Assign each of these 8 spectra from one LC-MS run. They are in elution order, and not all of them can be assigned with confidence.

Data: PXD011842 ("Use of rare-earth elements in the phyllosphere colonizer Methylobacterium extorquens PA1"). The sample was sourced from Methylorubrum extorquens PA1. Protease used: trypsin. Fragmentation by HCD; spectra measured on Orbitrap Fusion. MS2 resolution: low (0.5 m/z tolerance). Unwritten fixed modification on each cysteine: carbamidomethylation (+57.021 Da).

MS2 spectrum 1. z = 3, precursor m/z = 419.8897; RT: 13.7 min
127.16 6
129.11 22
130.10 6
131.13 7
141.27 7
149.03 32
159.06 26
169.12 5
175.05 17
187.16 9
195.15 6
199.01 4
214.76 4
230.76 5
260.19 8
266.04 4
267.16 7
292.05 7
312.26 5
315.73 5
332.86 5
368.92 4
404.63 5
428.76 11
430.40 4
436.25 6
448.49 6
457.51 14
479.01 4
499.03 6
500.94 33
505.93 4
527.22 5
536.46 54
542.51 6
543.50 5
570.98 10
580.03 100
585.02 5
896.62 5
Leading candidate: VSASGPEAERVR (very high)
Precursor error: -0.0 ppm
Peaks accounted for: 159.06 is a2 | 169.12 is b2-H2O | 175.05 is y1 | 187.16 is b2 | 315.73 is y5²⁺ | 428.76 is y7²⁺ | 430.40 is y3 | 457.51 is y8²⁺ | 499.03 is b6 | 500.94 is y9²⁺ | 536.46 is y10²⁺ | 570.98 is y11-H2O²⁺ | 580.03 is y11²⁺

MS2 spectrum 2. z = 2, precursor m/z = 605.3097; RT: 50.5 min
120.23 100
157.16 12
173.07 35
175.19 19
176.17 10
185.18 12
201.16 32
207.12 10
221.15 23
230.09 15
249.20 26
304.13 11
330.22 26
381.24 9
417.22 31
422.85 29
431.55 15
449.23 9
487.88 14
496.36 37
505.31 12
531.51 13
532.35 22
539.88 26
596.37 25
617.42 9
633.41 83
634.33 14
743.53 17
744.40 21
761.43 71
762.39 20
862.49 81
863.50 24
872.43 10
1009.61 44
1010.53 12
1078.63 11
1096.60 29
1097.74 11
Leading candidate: LSFTQTDLER (very high)
Precursor error: +0.9 ppm
Peaks accounted for: 120.23 is immonium F | 157.16 is y1-H2O | 173.07 is a2 | 175.19 is y1 | 201.16 is b2 | 304.13 is y2 | 330.22 is b3-H2O | 381.24 is y6²⁺ | 417.22 is y3 | 422.85 is y7-H2O²⁺ | 449.23 is b4 | 496.36 is y8-H2O²⁺ | 505.31 is y8²⁺ | 532.35 is y4 | 539.88 is y9-H2O²⁺ | 596.37 is precursor-H2O²⁺ | 633.41 is y5 | 634.33 is y5 13C | 743.53 is y6-H2O | 744.40 is y6-NH3 | 761.43 is y6 | 762.39 is y6 13C | 862.49 is y7 | 863.50 is y7 13C | 1009.61 is y8 | 1010.53 is y8 13C | 1078.63 is y9-H2O | 1096.60 is y9 | 1097.74 is y9 13C

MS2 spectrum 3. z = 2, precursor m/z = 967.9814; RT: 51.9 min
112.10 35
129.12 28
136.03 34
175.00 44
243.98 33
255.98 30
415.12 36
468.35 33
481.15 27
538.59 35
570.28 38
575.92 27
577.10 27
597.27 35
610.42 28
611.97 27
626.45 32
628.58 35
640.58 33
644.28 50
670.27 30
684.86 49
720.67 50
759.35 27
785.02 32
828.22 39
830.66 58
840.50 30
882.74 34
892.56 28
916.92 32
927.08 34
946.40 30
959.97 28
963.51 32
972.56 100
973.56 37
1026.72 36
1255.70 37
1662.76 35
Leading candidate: AALTGETTKVPADLAESSSS (high)
Precursor error: +0.1 ppm
Species: Methylorubrum extorquens
Peaks accounted for: 255.98 is b3 | 626.45 is b7-H2O | 628.58 is b13²⁺ | 644.28 is b7 | 684.86 is b14²⁺ | 720.67 is b15²⁺ | 785.02 is b16²⁺ | 840.50 is y17²⁺ | 959.97 is precursor-NH3²⁺ | 963.51 is y10 | 972.56 is b10 | 973.56 is b10 13C | 1255.70 is b13

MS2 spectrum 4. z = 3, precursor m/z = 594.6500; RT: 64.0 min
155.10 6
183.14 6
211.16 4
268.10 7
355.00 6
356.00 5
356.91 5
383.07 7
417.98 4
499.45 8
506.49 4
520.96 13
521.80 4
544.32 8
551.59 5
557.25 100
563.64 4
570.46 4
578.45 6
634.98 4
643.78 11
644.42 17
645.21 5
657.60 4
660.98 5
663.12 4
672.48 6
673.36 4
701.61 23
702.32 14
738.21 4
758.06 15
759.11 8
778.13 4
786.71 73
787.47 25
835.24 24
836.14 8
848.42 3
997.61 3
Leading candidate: LPGIDMDRLVQGGASPR (very high)
Precursor error: +1.6 ppm
Peaks accounted for: 183.14 is a2 | 211.16 is b2 | 268.10 is b3 | 506.49 is b9²⁺ | 520.96 is y10²⁺ | 544.32 is y6 | 557.25 is y16³⁺ | 578.45 is y11²⁺ | 634.98 is y12-H2O²⁺ | 643.78 is y12²⁺ | 672.48 is y7 | 701.61 is y13²⁺ | 758.06 is y14²⁺ | 786.71 is y15²⁺ | 835.24 is y16²⁺

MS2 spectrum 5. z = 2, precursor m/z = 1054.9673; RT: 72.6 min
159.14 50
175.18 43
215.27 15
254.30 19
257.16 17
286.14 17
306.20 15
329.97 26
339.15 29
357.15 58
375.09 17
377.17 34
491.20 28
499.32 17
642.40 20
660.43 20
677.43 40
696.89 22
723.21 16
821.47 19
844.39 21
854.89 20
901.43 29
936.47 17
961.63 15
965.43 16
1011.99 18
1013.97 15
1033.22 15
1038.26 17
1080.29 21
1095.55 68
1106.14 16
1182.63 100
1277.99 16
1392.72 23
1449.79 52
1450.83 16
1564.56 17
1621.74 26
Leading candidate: WSTLGDGPISCNGSWNAMR (very high)
Precursor error: -0.2 ppm
Species: Methylorubrum extorquens
Peaks accounted for: 175.18 is y1 | 257.16 is b2-NH3 | 306.20 is y2 | 357.15 is b3-H2O | 377.17 is y3 | 491.20 is y4 | 642.40 is b6-H2O | 660.43 is b6 | 677.43 is y5 | 696.89 is y12²⁺ | 821.47 is y7 | 1095.55 is y9 | 1182.63 is y10 | 1392.72 is y12 | 1449.79 is y13 | 1450.83 is y13 13C | 1621.74 is y15

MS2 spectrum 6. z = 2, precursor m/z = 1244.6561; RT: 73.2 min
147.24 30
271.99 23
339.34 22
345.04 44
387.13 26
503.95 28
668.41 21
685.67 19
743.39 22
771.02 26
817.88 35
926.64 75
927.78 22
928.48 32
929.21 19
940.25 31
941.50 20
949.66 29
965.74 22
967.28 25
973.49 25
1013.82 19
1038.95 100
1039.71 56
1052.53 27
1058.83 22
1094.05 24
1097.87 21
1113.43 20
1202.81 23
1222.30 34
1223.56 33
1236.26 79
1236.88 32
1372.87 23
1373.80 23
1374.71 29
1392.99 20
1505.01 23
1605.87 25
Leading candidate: AILDAQRDTIQFGQIEGATDVVK (high)
Precursor error: +0.3 ppm
Peaks accounted for: 147.24 is y1 | 345.04 is y3 | 929.21 is b17²⁺ | 1038.95 is y19²⁺ | 1097.87 is b10 | 1372.87 is b12 | 1373.80 is y13-H2O | 1374.71 is y13-NH3 | 1505.01 is y14 | 1605.87 is y15

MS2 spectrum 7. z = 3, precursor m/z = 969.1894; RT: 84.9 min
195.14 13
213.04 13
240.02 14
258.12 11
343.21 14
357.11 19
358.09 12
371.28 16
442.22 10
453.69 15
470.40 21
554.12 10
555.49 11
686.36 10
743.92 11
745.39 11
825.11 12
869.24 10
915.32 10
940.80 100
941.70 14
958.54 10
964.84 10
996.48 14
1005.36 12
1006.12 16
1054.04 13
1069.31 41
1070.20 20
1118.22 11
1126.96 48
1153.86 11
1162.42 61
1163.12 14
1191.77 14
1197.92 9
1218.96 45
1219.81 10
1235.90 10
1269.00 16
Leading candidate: LSGLVLADGAEPGGAAAAGHAGVAYGITGLLR (high)
Precursor error: +0.2 ppm
Peaks accounted for: 240.02 is b3-H2O | 258.12 is b3 | 343.21 is a4 | 371.28 is b4 | 442.22 is a5 | 470.40 is b5 | 940.80 is y21²⁺ | 1005.36 is y22²⁺ | 1069.31 is y24²⁺ | 1126.96 is y25²⁺ | 1162.42 is y26²⁺ | 1218.96 is y27²⁺

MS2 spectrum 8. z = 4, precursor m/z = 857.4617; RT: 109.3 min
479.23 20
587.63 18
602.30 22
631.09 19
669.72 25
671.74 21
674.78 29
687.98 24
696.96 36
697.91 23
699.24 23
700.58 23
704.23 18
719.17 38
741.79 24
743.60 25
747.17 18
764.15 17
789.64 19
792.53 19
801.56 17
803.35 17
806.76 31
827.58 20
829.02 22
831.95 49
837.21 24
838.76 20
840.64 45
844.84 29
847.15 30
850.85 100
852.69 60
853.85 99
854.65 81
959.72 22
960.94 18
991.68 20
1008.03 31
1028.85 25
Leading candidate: IVESLGATEGAPAAGSAEIIVDITTTGTTLAANALK (low)
Peaks accounted for: 587.63 is y6 | 700.58 is y7 | 801.56 is y8 | 806.76 is b18²⁺ | 959.72 is y10